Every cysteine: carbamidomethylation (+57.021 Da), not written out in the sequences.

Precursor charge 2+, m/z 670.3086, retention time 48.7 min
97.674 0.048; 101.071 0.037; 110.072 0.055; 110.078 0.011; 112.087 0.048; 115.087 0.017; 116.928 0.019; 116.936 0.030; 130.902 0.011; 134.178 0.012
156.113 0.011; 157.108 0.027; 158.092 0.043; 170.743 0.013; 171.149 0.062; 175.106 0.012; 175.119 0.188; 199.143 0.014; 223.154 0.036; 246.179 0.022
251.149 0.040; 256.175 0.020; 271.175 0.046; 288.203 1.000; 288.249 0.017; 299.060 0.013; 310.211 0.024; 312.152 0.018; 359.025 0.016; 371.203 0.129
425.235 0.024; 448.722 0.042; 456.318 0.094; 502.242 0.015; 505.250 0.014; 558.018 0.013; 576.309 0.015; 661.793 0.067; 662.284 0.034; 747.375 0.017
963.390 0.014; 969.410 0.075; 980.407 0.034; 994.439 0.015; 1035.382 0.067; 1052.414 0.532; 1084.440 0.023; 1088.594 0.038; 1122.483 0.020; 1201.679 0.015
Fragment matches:
* 175.119 = y1
* 288.203 = y2
* 969.410 = y8
* 1084.440 = y9
* 256.175 = b2
* 371.203 = b3
* 502.242 = b4
* 1052.414 = b9
* 157.108 = y1-H2O
* 158.092 = y1-NH3
* 271.175 = y2-NH3
* 1035.382 = b9-NH3
* 661.793 = p-NH3(2+)
* 112.087 = imm. R-NH3
Sequences that fit:
1) RVDMCTSSDLR (near certain)
Mods: only the fixed ones | Elemental formula: C51H90N18O20S2 | Theoretical neutral mass: 1338.6020 Da | Mass error: +0.5 ppm | Share of listed intensity explained: 71% | Bond coverage: 5 of 10 | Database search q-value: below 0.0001 | Protein: Uncharacterized protein (LtaPh_0801200, A0A640KAH6) | Protein positions: 125-135 | Precursor neutral mass: 1338.603 Da

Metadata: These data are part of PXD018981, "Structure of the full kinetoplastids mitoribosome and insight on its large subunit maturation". Species listed for the study: Leishmania tarentolae and Trypanosoma cruzi cruzi. Proteins were proteolysed with trypsin. Which instrument and fragmentation? Q Exactive and HCD.